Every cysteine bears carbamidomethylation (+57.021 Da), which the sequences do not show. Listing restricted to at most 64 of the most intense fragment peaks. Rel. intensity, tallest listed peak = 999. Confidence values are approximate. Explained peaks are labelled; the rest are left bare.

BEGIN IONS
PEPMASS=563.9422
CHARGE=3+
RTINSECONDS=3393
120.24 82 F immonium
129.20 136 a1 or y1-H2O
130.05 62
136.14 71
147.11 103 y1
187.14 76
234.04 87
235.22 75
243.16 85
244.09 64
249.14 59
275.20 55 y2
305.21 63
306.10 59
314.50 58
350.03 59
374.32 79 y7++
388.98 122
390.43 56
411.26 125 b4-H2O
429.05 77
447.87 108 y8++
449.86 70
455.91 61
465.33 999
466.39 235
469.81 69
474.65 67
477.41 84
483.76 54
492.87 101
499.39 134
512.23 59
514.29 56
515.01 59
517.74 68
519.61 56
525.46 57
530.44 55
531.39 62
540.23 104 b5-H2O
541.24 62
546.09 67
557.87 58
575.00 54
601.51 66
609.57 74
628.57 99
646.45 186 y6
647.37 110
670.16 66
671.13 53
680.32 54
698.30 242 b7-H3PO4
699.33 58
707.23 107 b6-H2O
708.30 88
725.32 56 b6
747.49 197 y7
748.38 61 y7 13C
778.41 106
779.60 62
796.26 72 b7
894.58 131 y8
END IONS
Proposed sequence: RANSES(ph)AFTGSLNKK (75%) or RANS(ph)ESAFTGSLNKK (25%)
Source protein: Guanine nucleotide exchange factor LTE1 (LTE1, P07866)
Organism: Saccharomyces cerevisiae
Precursor neutral mass: 1688.805 Da

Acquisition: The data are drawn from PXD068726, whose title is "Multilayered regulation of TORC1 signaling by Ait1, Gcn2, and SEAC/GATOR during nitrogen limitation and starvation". Sample: Saccharomyces cerevisiae. Peptides were produced with trypsin as the protease. Measurements were performed with Orbitrap Fusion Lumos as the instrument. Fragment m/z values are accurate only to about 0.5.